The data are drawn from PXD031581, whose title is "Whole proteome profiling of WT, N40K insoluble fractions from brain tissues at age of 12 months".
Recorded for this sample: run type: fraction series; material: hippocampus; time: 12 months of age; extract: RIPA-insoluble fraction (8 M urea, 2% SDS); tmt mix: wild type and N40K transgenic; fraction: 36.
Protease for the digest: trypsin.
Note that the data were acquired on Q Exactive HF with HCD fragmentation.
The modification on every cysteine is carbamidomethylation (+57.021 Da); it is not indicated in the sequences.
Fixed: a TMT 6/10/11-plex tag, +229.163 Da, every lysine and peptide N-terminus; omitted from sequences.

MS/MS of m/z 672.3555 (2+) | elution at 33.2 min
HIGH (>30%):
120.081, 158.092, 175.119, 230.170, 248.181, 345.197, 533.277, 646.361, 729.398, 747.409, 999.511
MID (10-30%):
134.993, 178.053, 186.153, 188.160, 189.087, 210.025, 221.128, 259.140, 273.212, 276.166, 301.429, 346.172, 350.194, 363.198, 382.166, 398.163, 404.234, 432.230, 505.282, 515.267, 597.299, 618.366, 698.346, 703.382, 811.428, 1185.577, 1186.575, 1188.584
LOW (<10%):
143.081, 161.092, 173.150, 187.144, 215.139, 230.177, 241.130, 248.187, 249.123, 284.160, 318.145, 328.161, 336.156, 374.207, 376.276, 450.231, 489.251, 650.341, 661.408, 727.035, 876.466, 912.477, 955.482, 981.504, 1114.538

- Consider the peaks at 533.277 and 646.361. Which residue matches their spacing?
  Observed 113.084, residue mass 113.084, matched to leucine or isoleucine (L/I).

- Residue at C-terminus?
  It is arginine (R).

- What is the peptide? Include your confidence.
  DSTITFSSTR, 99%

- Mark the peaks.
  F immonium at 120.081, y1-NH3 at 158.092, int ST-CO at 161.092, y1 at 175.119, int TI-CO at 187.144, int ST at 189.087, int TI at 215.139, int TF-CO at 221.128, whole tag at 230.170, int TF at 249.123, y2-NH3 at 259.140, y2 at 276.166, int TFS-H2O at 318.145, int TFS at 336.156, b1 at 345.197, y3-NH3 at 346.172, y3 at 363.198, a2 at 404.234, b2 at 432.230, y4 at 450.231, a3 at 505.282, b3-H2O at 515.267, b3 at 533.277, y5 at 597.299, a4 at 618.366, b4 at 646.361, y6 at 698.346, b5-H2O at 729.398, b5 at 747.409, y7 at 811.428, b6-H2O at 876.466, y8 at 912.477, b7 at 981.504, y9 at 999.511

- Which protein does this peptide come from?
  Trafficking protein, kinesin binding 2 (Trak2, Q6P9N8), residues 728 to 737.

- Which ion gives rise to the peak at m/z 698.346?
  m/z 698.346, ion y6, the last 6 residues (TFSSTR), charge 1+.

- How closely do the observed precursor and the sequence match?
  The calculated value is m/z 672.3539, and the resulting error is +2.5 ppm.